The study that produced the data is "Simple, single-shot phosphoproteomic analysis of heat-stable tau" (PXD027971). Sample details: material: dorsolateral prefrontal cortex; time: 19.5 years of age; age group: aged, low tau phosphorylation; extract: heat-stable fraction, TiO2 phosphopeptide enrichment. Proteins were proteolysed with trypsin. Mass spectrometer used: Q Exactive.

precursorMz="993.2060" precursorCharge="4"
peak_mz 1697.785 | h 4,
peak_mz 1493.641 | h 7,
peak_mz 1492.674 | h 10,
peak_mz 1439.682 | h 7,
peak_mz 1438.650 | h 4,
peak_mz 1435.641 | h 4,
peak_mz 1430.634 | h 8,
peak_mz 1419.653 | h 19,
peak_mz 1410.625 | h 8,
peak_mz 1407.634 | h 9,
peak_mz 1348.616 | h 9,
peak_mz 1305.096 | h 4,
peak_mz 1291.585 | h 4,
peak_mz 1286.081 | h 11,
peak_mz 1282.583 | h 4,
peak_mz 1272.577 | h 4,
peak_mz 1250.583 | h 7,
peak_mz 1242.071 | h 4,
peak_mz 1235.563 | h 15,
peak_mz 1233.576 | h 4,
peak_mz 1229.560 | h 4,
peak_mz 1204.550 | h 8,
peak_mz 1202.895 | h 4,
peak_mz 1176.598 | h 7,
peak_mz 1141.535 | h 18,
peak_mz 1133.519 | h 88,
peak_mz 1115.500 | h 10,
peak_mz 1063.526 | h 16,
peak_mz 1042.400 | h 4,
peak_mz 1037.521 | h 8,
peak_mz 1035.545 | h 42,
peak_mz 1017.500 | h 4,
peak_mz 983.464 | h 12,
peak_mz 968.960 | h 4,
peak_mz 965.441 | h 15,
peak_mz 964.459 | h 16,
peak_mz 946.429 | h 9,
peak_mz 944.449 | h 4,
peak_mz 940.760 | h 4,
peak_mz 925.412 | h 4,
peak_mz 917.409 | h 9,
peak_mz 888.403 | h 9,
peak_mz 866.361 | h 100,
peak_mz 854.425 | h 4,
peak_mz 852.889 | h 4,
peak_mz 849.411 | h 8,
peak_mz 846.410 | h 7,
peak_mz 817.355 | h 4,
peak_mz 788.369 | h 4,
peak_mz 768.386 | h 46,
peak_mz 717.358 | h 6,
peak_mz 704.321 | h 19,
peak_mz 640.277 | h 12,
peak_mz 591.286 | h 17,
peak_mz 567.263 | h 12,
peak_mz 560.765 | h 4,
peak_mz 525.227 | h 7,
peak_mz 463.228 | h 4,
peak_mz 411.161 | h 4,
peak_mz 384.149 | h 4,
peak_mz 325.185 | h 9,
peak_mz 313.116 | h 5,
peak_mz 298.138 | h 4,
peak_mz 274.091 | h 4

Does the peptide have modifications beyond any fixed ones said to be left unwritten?
Yes, report phosphorylation on S38.

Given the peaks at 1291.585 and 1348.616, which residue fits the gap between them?
The residue mass of glycine (G) is 57.021, which matches the gap of 57.031.

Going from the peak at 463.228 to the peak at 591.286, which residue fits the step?
Observed difference: 128.058. Matching residue: glutamine (Q). Residue mass: 128.059.

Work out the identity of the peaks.
y3 = 411.161, y8 = 866.361, y9 = 965.441, y11 = 1133.519, y11++ = 567.263, y12 = 1204.550, y13 = 1291.585, y14 = 1348.616, y15 = 1435.641, y16 = 1492.674, b4 = 463.228, b5 = 591.286, b8 = 846.410, b9 = 983.464, b10++ = 560.765, b13 = 1407.634, b13++ = 704.321, b15++ = 788.369, b16++ = 852.889, b17++ = 888.403, b29+++ = 946.429, y8-H3PO4 = 768.386, y11-H3PO4 = 1035.545, y11-H2O = 1115.500, b29-NH3++ = 1410.625, internal AEP = 298.138, internal PVQ = 325.185

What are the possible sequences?
HEPVQPSAHHSAEPAEAGKAETSEGSGSAPAVPEASAS[Phospho]PK (prob. 0.95)